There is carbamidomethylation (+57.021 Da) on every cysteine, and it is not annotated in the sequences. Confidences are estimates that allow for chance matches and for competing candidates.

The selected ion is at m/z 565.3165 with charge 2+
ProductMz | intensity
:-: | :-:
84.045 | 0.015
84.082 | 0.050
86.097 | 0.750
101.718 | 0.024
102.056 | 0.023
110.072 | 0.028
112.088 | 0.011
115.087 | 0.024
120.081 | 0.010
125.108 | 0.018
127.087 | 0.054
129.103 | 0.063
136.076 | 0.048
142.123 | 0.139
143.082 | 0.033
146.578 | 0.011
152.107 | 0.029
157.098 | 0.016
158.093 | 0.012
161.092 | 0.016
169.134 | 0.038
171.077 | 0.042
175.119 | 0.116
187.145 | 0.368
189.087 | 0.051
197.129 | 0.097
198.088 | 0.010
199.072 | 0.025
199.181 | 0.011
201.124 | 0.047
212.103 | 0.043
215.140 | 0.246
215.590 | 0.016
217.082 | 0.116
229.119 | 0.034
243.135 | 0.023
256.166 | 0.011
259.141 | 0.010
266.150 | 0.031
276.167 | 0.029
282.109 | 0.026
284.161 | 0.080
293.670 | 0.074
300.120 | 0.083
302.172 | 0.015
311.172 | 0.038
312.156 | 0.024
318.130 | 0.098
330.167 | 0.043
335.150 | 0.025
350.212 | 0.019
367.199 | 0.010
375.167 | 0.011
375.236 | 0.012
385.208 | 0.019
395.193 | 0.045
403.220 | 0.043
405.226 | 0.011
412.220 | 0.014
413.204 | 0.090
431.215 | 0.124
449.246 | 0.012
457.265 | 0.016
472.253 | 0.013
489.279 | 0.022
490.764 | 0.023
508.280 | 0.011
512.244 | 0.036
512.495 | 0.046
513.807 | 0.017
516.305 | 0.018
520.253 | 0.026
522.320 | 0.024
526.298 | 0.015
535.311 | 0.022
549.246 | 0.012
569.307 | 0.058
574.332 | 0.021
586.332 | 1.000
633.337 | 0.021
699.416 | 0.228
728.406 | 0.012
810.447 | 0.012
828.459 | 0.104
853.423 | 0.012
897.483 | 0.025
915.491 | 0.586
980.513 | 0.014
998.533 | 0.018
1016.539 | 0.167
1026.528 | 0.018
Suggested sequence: ITSEIPNVTR
Est. probability: 99%
Next best: none
Modified residues: none; Molecular formula: C48H84N14O17; Calculated mass: 1128.6139 Da; Precursor error: +4.0 ppm; Intensity explained: 81%; Cleavages seen: 9 of 9; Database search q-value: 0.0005; Source protein: GMP synthase [glutamine-hydrolyzing] subunit B (guaAB, Q6LYU3); Position in protein: 285-294; Protein's organism: Methanococcus maripaludis
Annotation:
* 84.045 = immonium E-H2O
* 86.097 = immonium L/I
* 102.056 = immonium E
* 112.088 = immonium R-NH3
* 158.093 = y1-NH3
* 161.092 = int. TS-CO
* 171.077 = int. TS-H2O
* 175.119 = y1
* 187.145 = a2
* 189.087 = int. TS
* 197.129 = b2-H2O
* 199.072 = int. SE-H2O
* 201.124 = int. VT
* 212.103 = int. PN
* 215.140 = b2
* 217.082 = int. SE
* 243.135 = int. EI
* 259.141 = y2-NH3
* 276.167 = y2
* 284.161 = b3-H2O
* 293.670 = y5 2+
* 300.120 = int. TSE-H2O
* 302.172 = b3
* 311.172 = int. PNV
* 312.156 = int. SEI-H2O
* 318.130 = int. TSE
* 330.167 = int. SEI
* 350.212 = y6 2+
* 375.236 = y3
* 403.220 = a4
* 412.220 = int. PNVT
* 413.204 = b4-H2O
* 431.215 = b4
* 449.246 = y8-H2O 2+
* 472.253 = y4-NH3
* 489.279 = y4
* 569.307 = y5-NH3
* 586.332 = y5
* 699.416 = y6
* 810.447 = y7-H2O
* 828.459 = y7
* 897.483 = y8-H2O
* 915.491 = y8
* 998.533 = y9-H2O
* 1016.539 = y9

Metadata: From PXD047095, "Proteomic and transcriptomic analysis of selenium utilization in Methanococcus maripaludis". The sample was obtained from Methanococcus maripaludis. Conditions of this sample: strain: JJ (DSM 2067); genome: CP026606; material: cells; medium: McSe medium. Enzyme: trypsin. Which instrument and fragmentation? Q Exactive and HCD.